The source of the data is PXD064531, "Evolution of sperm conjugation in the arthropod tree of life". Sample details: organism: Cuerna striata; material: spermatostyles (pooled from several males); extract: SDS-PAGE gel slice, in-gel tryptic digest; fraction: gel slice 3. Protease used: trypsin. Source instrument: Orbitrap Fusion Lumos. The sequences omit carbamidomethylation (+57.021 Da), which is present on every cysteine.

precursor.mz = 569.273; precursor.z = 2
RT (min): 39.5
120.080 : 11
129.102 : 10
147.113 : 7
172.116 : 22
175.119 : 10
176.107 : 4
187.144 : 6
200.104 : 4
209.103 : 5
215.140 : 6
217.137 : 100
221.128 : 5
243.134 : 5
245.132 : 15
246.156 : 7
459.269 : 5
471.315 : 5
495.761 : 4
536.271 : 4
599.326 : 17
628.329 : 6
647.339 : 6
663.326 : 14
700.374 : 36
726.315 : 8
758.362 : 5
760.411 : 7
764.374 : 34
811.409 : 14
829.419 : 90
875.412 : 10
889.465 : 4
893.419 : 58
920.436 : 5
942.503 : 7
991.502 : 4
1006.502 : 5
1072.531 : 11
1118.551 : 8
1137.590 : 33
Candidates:
#1 MIETGM[Oxidation]NVAR (99%)
Modifications: oxidation on M6
Formula: C45H80N14O16S2
Monoisotopic mass: 1136.5318 Da
Backbone bonds with an ion: 7 of 9
Neutral mass: 1136.531 Da
Interpreted peaks:
175.119	y1
246.156	y2
459.269	y4
663.326	y6
764.374	y7
893.419	y8
1006.502	y9
245.132	b2
599.326	y6-CH4SO
700.374	y7-CH4SO
829.419	y8-CH4SO
875.412	y8-H2O
942.503	y9-CH4SO
217.137	a2
215.140	internal-IE-CO
243.134	internal-IE